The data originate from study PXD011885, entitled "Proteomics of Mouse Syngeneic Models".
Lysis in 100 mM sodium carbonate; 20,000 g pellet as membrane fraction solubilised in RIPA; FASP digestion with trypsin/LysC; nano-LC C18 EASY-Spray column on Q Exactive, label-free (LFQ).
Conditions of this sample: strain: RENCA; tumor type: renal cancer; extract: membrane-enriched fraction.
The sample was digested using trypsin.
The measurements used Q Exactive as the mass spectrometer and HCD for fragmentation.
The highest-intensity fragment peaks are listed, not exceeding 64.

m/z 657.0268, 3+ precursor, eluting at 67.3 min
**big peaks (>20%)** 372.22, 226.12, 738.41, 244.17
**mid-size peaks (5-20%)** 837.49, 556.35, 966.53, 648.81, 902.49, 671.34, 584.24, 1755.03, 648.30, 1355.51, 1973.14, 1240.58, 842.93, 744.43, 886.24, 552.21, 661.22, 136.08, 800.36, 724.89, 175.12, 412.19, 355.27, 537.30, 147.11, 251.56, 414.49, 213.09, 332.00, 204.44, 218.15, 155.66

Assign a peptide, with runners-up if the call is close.
KLLNGPDVETGTSTAIPQK
Confidence: secure

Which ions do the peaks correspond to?
147.11: y1 +K | 372.22: y3 +PQ | 556.35: y5 +AI | 744.43: y7 +ST | 902.49: y9 +GT | 355.27: b3 +KLL | 738.41: b7 | 837.49: b8 +V | 966.53: b9 +E | 213.09: int. PD | 226.12: int. PQ

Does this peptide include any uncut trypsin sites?
Yes, 1; the enzyme did not cut after K1.

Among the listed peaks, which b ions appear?
b3, b7, b8 and b9.

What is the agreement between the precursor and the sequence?
Referenced to the computed m/z of 657.0249, the error is +2.9 ppm.